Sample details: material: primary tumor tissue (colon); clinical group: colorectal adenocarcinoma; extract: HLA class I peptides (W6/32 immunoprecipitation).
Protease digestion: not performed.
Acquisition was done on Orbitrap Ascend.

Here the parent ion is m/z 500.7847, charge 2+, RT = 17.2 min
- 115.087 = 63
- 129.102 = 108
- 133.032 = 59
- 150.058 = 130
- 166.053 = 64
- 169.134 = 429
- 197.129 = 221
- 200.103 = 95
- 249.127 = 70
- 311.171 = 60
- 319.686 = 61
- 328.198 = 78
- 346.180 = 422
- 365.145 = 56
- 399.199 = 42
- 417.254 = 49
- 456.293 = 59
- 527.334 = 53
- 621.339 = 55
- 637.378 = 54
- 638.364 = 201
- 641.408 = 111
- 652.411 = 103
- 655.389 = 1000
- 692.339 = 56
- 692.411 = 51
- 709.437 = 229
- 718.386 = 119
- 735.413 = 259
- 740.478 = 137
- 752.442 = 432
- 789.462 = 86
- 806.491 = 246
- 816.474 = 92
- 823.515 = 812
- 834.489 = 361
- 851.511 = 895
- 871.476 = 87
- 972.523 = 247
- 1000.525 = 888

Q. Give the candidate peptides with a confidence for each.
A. KKAQAQPVM (0.99)

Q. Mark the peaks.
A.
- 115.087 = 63 unknown
- 129.102 = 108 unknown
- 133.032 = 59 unknown
- 150.058 = 130 y(1)
- 166.053 = 64 unknown
- 169.134 = 429 internal PV-CO
- 197.129 = 221 internal PV
- 200.103 = 95 internal AQ
- 249.127 = 70 y(2)
- 311.171 = 60 unknown
- 319.686 = 61 b(6)-NH3^2
- 328.198 = 78 b(6)^2
- 346.180 = 422 y(3)
- 365.145 = 56 unknown
- 399.199 = 42 internal AQAQ
- 417.254 = 49 b(8)-H2O^2
- 456.293 = 59 b(4)
- 527.334 = 53 b(5)
- 621.339 = 55 unknown
- 637.378 = 54 b(6)-H2O
- 638.364 = 201 b(6)-NH3
- 641.408 = 111 unknown
- 652.411 = 103 unknown
- 655.389 = 1000 b(6)
- 692.339 = 56 unknown
- 692.411 = 51 unknown
- 709.437 = 229 unknown
- 718.386 = 119 unknown
- 735.413 = 259 b(7)-NH3
- 740.478 = 137 unknown
- 752.442 = 432 b(7)
- 789.462 = 86 unknown
- 806.491 = 246 unknown
- 816.474 = 92 unknown
- 823.515 = 812 a(8)
- 834.489 = 361 b(8)-NH3
- 851.511 = 895 b(8)
- 871.476 = 87 unknown
- 972.523 = 247 unknown
- 1000.525 = 888 unknown

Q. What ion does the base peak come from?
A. The signal at m/z 655.389 is annotated b(6): the first 6 residues (KKAQAQ), charge 1+.

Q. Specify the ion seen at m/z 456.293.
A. That peak, m/z 456.293, is b(4): the first 4 residues (KKAQ), charge 1+.

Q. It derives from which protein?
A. ATP synthase peripheral stalk subunit b, mitochondrial (ATP5PB, P24539), residues 248 to 256.